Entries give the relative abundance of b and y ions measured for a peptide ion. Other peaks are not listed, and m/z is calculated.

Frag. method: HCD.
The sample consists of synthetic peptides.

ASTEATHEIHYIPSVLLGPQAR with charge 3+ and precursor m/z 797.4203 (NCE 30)
159.076 2 b2
175.119 3 y1
460.204 3 b5
471.267 7 y4
519.309 17 y10^2
528.289 29 y5
539.252 74 b10^2
575.851 1 y11^2
620.783 66 b11^2
641.373 21 y6
677.325 27 b12^2
698.310 2 b7
725.852 2 b13^2
754.457 17 y7
769.368 5 b14^2
818.902 2 b15^2
827.353 4 b8
853.525 5 y8
875.444 4 b16^2
915.505 3 y16^2
940.437 8 b9
966.029 3 y17^2
1001.547 3 y18^2
1037.610 100 y10
1077.496 12 b10
1116.592 2 y20^2
1150.694 8 y11
1240.559 9 b11
1313.758 3 y12
1353.643 16 b12

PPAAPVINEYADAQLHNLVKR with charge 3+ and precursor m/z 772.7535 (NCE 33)
175.119 55 y1
195.113 18 b2
266.150 37 b3
303.214 23 y2
315.208 3 y5^2
337.187 88 b4
383.738 40 y6^2
402.282 16 y3
434.240 5 b5
440.280 14 y7^2
515.366 22 y4
533.308 50 b6
539.828 38 y9^2
597.341 11 y10^2
629.409 62 y5
632.860 11 y11^2
646.392 42 b7
714.391 20 y12^2
760.435 26 b8
766.468 100 y6
778.913 9 y13^2
835.934 30 y14^2
844.426 6 b16^2
879.552 61 y7
889.478 61 b9
892.476 30 y15^2
901.447 10 b17^2
942.010 11 y16^2
957.989 4 b18^2
990.537 73 y17^2
1007.611 34 y8
1026.055 15 y18^2
1052.541 9 b10
1061.574 14 y19^2
1078.648 40 y9
1110.100 14 y20^2
1193.675 41 y10
1238.605 16 b12
1264.712 42 y11
1309.642 4 b13
1427.775 22 y12
1437.701 6 b14
1556.818 10 y13
1670.861 13 y14
1783.945 6 y15

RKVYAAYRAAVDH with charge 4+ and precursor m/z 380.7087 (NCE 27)
156.077 63 y1
192.640 13 b3^2
271.104 20 y2
274.171 15 b4^2
285.203 35 b2
384.272 13 b3
416.209 25 y7^2
451.728 74 y8^2
455.586 17 b12^3
487.246 100 y9^2
568.778 40 y10^2
575.828 15 b10^2
973.485 8 y9

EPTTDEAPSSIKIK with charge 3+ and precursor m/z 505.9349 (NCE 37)
147.113 17 y1
227.103 2 b2
260.197 17 y2
294.708 2 y5^2
328.150 1 b3
338.224 1 y6^2
386.750 68 y7^2
388.292 33 y3
422.269 8 y8^2
486.790 1 y9^2
501.376 12 y4
544.225 7 b5
544.303 3 y10^2
588.408 30 y5
594.827 2 y11^2
673.268 9 b6
675.440 59 y6
744.305 2 b7
772.493 100 y7
843.530 18 y8
972.572 6 y9
1087.599 7 y10
1188.647 1 y11

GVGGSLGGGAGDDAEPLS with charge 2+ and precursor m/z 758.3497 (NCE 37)
157.097 4 b2
214.119 3 b3
219.134 29 y2
316.187 100 y3
358.172 3 b5
471.256 5 b6
642.321 3 b9
885.406 3 b12
1000.433 15 b13
1071.470 6 b14
1200.513 9 b15

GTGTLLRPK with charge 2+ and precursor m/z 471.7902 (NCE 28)
147.113 25 y1
159.076 33 b2
244.166 52 y2
313.721 7 y5^2
317.146 9 b4
364.245 9 y6^2
392.756 28 y7^2
400.267 32 y3
430.230 4 b5
443.279 13 y8^2
513.351 79 y4
626.435 65 y5
699.415 33 b7
727.482 22 y6
784.504 100 y7
796.468 4 b8

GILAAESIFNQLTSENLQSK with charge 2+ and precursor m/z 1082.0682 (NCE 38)
147.113 16 y1
171.113 44 b2
234.145 39 y2
284.197 100 b3
355.234 41 b4
362.203 41 y3
426.271 11 b5
475.287 33 y4
589.330 47 y5
642.346 10 b7
718.373 19 y6
805.405 42 y7
906.453 47 y8
1019.537 25 y9
1147.595 9 y10
1261.638 12 y11
1408.707 15 y12

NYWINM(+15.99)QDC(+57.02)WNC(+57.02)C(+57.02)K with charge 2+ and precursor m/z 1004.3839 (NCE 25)
147.113 5 y1
278.114 32 b2
307.143 15 y2
464.193 100 b3
467.174 26 y3
577.277 17 b4
581.217 30 y4
659.228 2 y9^2
691.320 4 b5
716.249 19 y10^2
767.296 13 y5
772.791 8 y11^2
838.355 6 b6
865.831 73 y12^2
927.327 24 y6
947.362 9 y13^2
1042.354 26 y7
1170.412 25 y8
1317.448 22 y9
1431.491 86 y10
1544.575 38 y11
1730.654 11 y12